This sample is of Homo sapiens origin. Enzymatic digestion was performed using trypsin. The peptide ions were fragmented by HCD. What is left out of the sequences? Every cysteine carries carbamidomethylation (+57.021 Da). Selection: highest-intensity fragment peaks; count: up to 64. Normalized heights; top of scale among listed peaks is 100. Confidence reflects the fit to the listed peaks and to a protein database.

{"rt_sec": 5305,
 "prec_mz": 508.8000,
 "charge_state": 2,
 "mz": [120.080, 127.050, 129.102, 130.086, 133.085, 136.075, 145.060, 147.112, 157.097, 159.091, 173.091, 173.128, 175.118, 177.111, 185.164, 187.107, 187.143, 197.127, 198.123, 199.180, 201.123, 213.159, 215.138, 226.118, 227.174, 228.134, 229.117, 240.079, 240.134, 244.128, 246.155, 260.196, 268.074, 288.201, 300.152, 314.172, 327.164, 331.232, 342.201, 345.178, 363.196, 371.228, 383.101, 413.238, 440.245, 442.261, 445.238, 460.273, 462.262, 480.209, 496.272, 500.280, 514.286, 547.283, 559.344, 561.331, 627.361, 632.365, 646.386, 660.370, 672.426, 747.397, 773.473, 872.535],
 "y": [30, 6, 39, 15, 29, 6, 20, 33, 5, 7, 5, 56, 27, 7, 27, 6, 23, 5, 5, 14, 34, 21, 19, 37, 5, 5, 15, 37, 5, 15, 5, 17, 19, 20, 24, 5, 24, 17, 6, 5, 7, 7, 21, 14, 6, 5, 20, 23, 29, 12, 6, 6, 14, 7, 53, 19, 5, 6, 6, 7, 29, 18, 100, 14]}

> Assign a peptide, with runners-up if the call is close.
- [Carbamyl]-TVTLVEAIK (confident)

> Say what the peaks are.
[(147.112, "y1"), (260.196, "y2"), (331.232, "y3"), (460.273, "y4"), (559.344, "y5"), (672.426, "y6"), (773.473, "y7"), (872.535, "y8"), (145.060, "b1"), (244.128, "b2"), (345.178, "b3"), (129.102, "y1-H2O"), (130.086, "y1-NH3"), (442.261, "y4-H2O"), (226.118, "b2-H2O"), (327.164, "b3-H2O"), (440.245, "b4-H2O"), (300.152, "internal VEA"), (314.172, "internal EAI"), (342.201, "internal LVE"), (413.238, "internal LVEA")]